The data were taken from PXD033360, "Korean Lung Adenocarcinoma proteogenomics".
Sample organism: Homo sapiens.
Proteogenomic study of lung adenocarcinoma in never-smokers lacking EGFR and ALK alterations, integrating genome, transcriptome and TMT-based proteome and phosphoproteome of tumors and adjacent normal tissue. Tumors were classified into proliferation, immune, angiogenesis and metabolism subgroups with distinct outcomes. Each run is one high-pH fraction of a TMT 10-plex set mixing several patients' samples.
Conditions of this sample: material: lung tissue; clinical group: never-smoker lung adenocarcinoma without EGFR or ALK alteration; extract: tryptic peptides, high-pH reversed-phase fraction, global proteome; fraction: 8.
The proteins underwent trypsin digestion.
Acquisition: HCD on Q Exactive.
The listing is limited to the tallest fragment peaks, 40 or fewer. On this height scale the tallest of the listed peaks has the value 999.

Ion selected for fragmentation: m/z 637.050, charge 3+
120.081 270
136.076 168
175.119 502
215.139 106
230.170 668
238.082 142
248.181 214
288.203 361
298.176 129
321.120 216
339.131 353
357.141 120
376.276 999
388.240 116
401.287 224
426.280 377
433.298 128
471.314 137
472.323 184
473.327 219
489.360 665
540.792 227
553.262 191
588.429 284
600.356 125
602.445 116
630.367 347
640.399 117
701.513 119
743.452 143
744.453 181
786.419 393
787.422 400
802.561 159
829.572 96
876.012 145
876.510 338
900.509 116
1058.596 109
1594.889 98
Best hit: [TMT6plex]-GTIEILSDVQLIK[TMT6plex], carrying a sodium ion in place of a proton (+21.982 Da) at an undetermined site
Posterior probability: 90%
Alternatives: none
Observed mass: 1908.128 Da
Fragment annotation: intact tag at 230.170 | y1 at 376.276 | b2 at 388.240 | a3 at 473.327 | y2 at 489.360 | y3 at 602.445 | b4 at 630.367 | y9++ at 640.399 | b5 at 743.452 | y5 at 829.572